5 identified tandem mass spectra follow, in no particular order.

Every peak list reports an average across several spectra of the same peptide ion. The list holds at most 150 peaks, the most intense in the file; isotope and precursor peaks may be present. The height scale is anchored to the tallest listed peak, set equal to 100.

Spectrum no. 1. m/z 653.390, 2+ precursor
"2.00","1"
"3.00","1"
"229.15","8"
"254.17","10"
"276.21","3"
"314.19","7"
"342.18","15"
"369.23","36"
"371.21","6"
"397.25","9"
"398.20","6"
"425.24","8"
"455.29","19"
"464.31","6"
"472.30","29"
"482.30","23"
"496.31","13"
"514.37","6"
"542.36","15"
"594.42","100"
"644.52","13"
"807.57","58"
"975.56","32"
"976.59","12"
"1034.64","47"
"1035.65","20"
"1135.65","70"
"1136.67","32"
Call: GITDILVVDNL(+6)K
Confidence: good, 90%
Modified residues: a heavy SILAC label on L11 | Monoisotopic mass: 1304.7647 Da | Intensity explained: 63%
Explained peaks: 254.17 b3-H2O | 369.23 b4-H2O | 472.30 a5 | 482.30 b5-H2O | 594.42 y5 | 644.52 p-H2O^2 | 1034.64 y9 | 1035.65 y9 13C | 1135.65 y10 | 1136.67 y10 13C

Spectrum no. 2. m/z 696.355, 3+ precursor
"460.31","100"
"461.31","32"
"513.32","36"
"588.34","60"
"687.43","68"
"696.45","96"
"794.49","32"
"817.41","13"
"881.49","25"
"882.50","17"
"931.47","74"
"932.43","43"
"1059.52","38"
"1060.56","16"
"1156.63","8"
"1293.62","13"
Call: KQQQPLASFQN(deam)EVQPSTR
Confidence: good, 90%
Modified residues: deamidation on N11 | Monoisotopic mass: 2086.0443 Da | Intensity explained: 84%
Explained peaks: 460.31 y4 | 461.31 y4 13C | 513.32 b4 | 588.34 y5 | 687.43 y6 | 794.49 b7 | 881.49 b8 | 882.50 b8 13C | 931.47 y8 | 932.43 y8 13C | 1059.52 y9 | 1060.56 y9 13C | 1156.63 b10 | 1293.62 y11

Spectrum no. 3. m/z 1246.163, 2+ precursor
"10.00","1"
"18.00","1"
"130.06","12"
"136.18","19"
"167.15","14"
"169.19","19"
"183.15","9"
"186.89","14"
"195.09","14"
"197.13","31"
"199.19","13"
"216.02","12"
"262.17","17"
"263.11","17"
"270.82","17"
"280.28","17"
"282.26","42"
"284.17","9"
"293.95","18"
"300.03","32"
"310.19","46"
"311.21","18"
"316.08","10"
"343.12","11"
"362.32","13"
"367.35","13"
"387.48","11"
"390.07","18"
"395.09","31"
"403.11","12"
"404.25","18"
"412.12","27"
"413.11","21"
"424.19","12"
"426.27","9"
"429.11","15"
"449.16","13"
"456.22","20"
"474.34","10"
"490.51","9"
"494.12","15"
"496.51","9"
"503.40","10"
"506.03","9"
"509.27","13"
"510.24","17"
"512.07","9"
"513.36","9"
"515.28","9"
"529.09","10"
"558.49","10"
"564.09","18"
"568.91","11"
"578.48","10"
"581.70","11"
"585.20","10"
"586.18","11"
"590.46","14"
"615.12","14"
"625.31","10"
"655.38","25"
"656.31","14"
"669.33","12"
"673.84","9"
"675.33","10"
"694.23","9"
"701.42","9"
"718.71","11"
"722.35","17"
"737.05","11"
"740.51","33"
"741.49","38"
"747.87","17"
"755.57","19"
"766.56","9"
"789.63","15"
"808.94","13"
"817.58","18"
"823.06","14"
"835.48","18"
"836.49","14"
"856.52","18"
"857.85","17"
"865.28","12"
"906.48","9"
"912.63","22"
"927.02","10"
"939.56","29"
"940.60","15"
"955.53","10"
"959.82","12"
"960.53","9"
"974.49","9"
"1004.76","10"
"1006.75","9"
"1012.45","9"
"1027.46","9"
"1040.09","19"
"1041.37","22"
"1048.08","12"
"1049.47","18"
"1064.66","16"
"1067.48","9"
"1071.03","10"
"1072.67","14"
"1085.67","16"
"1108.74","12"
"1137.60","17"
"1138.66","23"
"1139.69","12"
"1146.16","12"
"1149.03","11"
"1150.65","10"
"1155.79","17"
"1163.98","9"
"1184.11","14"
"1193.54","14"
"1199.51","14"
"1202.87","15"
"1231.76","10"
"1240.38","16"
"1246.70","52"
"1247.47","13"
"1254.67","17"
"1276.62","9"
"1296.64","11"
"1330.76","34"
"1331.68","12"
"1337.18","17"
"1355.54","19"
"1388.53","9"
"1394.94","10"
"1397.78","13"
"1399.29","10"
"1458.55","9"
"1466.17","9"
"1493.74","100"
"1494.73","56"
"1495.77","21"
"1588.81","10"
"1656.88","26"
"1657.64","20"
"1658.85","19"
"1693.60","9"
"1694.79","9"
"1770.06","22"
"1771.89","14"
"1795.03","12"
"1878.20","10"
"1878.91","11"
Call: DPSLPVIIYPAAVQGDDAPGQIVR
Confidence: firm, 99%
Modified residues: none | Monoisotopic mass: 2490.3118 Da | Intensity explained: 22%
Explained peaks: 136.18 immonium Y | 195.09 b2-H2O | 282.26 b3-H2O | 300.03 b3 | 395.09 b4-H2O | 510.24 b5 | 515.28 y4 | 669.33 y6 | 722.35 b7 | 740.51 y7 | 817.58 b8-H2O | 835.48 b8 | 1027.46 y10 | 1040.09 y20^2 | 1137.60 y11-H2O | 1254.67 y12 | 1493.74 y15 | 1494.73 y15 13C | 1656.88 y16 | 1770.06 y17

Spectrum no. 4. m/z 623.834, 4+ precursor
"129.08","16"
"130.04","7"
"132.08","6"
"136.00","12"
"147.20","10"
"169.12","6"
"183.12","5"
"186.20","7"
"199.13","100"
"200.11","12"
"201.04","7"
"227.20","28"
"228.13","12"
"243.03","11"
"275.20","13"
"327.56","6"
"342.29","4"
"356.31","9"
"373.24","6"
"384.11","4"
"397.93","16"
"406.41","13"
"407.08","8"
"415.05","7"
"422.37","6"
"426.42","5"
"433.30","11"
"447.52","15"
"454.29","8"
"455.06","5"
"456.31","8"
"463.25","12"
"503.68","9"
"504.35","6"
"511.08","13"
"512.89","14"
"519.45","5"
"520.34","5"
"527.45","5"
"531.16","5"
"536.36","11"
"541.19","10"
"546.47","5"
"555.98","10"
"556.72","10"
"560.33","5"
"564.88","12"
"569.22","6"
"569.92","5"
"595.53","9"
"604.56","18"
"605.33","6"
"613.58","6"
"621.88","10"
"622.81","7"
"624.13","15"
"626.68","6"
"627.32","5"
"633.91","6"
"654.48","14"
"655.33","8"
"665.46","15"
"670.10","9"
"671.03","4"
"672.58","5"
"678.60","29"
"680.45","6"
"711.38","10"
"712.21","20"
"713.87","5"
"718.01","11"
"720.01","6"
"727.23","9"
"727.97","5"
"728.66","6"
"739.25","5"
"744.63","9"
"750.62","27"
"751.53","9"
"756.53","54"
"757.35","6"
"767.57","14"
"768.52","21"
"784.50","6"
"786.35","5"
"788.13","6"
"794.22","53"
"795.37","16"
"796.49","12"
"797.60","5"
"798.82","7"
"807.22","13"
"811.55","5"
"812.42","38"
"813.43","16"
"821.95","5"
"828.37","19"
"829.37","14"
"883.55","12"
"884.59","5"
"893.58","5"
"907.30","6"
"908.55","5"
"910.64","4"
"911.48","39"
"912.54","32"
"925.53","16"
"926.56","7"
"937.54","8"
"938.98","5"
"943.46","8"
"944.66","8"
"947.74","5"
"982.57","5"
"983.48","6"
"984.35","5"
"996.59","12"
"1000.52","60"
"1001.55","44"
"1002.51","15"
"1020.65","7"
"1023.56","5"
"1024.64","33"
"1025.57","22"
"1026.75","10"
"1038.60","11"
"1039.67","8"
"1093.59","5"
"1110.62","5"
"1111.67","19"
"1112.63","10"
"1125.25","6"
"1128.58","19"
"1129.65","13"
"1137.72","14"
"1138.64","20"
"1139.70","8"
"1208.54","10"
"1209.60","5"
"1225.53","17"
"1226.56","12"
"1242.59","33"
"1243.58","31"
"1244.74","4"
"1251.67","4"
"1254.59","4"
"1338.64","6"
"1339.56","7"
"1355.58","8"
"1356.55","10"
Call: LLDTRPAIGTVLNQGDYENFKK
Confidence: firm, 99%
Modified residues: none | Monoisotopic mass: 2491.3071 Da | Intensity explained: 39%
Explained peaks: 129.08 y1-H2O | 136.00 immonium Y | 147.20 y1 | 199.13 a2 | 227.20 b2 | 275.20 y2 | 342.29 b3 | 422.37 y3 | 536.36 y4 | 564.88 y9^2 | 665.46 y5 | 678.60 y11^2 | 718.01 y19^3 | 727.97 y12^2 | 756.53 y20^3 | 794.22 y21^3 | 807.22 y14^2 | 828.37 y6 | 937.54 b9 | 943.46 y7 | 983.48 y8-NH3 | 984.35 y8-NH3 13C | 1000.52 y8 | 1001.55 y8 13C | 1020.65 b10-H2O | 1038.60 b10 | 1039.67 b10 13C | 1128.58 y9 | 1129.65 y9 13C | 1137.72 b11 | 1225.53 y10-NH3 | 1226.56 y10-NH3 13C | 1242.59 y10 | 1243.58 y10 13C | 1355.58 y11

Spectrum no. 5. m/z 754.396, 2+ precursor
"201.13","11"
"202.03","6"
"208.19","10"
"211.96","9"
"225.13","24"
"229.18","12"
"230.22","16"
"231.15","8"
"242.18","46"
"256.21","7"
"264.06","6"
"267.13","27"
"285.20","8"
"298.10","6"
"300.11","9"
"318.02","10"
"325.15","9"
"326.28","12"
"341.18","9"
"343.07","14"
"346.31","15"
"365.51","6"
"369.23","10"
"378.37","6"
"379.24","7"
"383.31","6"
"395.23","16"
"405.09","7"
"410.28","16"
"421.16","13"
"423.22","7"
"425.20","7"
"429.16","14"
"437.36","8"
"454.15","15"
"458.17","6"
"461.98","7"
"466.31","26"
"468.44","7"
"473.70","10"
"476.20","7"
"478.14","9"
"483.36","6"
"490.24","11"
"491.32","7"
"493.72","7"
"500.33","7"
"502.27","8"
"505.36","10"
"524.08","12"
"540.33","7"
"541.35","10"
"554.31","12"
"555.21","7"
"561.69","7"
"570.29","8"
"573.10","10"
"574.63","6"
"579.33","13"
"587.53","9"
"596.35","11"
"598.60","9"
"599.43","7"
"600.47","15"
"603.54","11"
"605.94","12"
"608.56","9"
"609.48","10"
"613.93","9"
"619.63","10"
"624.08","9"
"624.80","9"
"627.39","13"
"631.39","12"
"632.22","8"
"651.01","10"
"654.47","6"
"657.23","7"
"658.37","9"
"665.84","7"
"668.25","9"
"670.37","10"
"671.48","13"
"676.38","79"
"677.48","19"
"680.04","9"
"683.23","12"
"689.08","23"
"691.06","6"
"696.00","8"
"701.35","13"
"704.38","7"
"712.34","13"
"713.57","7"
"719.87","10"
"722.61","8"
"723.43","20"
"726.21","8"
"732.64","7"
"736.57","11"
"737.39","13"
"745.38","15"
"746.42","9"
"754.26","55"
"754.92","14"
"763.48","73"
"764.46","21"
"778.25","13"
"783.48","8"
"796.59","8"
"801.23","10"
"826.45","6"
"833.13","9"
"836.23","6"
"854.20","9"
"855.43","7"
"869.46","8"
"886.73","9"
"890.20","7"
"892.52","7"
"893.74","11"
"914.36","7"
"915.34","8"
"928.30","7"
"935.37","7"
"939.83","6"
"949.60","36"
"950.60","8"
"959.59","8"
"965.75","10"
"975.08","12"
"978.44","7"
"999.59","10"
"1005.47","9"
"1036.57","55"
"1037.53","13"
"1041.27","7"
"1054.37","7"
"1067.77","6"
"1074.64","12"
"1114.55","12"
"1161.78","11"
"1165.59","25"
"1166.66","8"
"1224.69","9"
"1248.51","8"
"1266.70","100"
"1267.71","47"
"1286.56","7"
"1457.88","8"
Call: IQTESWSPL(+6)AQGGK
Confidence: firm, 99%
Modified residues: a heavy SILAC label on L9 | Monoisotopic mass: 1506.7774 Da | Intensity explained: 33%
Explained peaks: 225.13 b2-NH3 | 242.18 b2 | 325.15 b3-H2O | 326.28 b3-NH3 | 343.07 b3 | 541.35 b5-H2O | 579.33 y6 | 676.38 y7 | 677.48 y7 13C | 745.38 b6 | 763.48 y8 | 764.46 y8 13C | 949.60 y9 | 950.60 y9 13C | 1036.57 y10 | 1037.53 y10 13C | 1165.59 y11 | 1166.66 y11 13C | 1266.70 y12 | 1267.71 y12 13C

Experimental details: The sample comes from Escherichia coli. Fragmentation used: HCD. Expect fragment mass errors of up to 0.5 m/z.